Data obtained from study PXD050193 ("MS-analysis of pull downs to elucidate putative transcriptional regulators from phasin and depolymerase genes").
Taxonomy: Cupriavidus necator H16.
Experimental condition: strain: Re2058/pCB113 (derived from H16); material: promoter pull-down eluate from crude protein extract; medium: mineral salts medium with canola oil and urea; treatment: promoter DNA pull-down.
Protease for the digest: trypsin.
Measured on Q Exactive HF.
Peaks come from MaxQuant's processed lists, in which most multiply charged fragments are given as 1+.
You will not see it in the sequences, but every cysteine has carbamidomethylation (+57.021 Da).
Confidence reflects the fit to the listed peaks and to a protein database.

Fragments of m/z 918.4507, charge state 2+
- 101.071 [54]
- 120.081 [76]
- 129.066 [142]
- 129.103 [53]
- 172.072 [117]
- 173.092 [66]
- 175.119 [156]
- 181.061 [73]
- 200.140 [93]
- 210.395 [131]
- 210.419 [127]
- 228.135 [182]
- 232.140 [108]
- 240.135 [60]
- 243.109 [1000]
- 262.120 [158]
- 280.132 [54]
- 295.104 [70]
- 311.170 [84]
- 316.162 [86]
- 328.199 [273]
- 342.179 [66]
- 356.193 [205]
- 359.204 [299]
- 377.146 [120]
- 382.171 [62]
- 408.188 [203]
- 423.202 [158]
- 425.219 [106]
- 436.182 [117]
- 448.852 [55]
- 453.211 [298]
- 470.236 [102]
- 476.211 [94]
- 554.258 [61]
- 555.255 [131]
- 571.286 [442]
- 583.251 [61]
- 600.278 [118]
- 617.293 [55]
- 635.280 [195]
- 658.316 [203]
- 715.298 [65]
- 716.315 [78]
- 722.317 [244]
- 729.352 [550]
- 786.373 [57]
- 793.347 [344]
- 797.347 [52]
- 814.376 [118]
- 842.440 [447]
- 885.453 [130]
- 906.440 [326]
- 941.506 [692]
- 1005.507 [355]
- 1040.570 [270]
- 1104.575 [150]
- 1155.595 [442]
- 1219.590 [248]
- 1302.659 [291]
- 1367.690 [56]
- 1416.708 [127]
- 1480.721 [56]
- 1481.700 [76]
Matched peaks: 175.119 y1 +R, 423.202 y3 +TM[Oxidation], 635.280 y5 +PD, 722.317 y6 +S, 793.347 y7 +A, 906.440 y8 +I, 1005.507 y9 +V, 1104.575 y10 +V, 1219.590 y11 +D, 1480.721 y13 +NF, 129.066 b2 +AG, 243.109 b3 +N, 356.193 b4 +L, 470.236 b5 +N, 359.204 y3-CH4SO, 571.286 y5-CH4SO, 658.316 y6-CH4SO, 729.352 y7-CH4SO, 842.440 y8-CH4SO, 941.506 y9-CH4SO, 1040.570 y10-CH4SO, 1155.595 y11-CH4SO, 1416.708 y13-CH4SO, 453.211 b5-NH3, 600.278 b6-NH3, 715.298 b7-NH3, 814.376 b8-NH3, 101.071 a2, 328.199 a4, 342.179 internal-NLN, 377.146 internal-NFD, 476.211 internal-NFDV, 120.081 immonium F
Peptide matches:
1. AGNLNFDVVIASPDTM[Oxidation]R	firm, 99%
Intensity explained: 73%
Bond coverage: 13 of 16
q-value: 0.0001